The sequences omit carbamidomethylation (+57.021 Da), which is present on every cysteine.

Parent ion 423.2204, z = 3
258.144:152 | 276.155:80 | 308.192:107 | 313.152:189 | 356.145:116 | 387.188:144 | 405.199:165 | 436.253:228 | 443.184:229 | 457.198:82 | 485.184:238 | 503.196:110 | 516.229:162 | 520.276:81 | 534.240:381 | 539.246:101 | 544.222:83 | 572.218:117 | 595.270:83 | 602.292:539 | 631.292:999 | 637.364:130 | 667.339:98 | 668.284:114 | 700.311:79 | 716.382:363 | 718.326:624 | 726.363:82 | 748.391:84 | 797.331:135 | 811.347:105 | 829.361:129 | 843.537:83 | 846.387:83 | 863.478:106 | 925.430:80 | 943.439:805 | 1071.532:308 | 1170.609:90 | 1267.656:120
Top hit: PVKPQSPEEEK, probability 99%
Mods: none | Chemical formula: C55H90N14O20 | Source protein: Zinc transporter SLC39A7 (Slc39a7, Q31125) | Organism: Mus musculus | Neutral mass: 1266.639 Da | Specificity: one end was not made by the enzyme
Ions assigned: y2 +EK at 276.155, y3 +E at 405.199, y4 +E at 534.240, y5 +P at 631.292, y6 +S at 718.326, y7 +Q at 846.387, y8 +P at 943.439, y9 +K at 1071.532, y10 +V at 1170.609, b6 at 637.364, y2-H2O at 258.144, y3-H2O at 387.188, y4-H2O at 516.229, y6-H2O at 700.311, y7-NH3 at 829.361, y8-H2O at 925.430, b3-NH3 at 308.192, parent at 1267.656, PQS internal at 313.152, PEE internal at 356.145, PQSPE internal at 539.246

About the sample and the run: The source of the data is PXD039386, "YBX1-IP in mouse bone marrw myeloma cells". The sample under study is from Mus musculus. Proteins interacting with YBX1 were immunoprecipitated from total lysate of mouse bone marrow myeloma cells using a YBX1 antibody and identified by mass spectrometry. The sample: material: bone marrow myeloma cells; treatment: immunoprecipitation with anti-YBX1 antibody; extract: YBX1 immunoprecipitate, in-gel trypsin digest. The protein sample was treated with trypsin for digestion. The instrument in this experiment was Q Exactive HF; ions were fragmented by CID.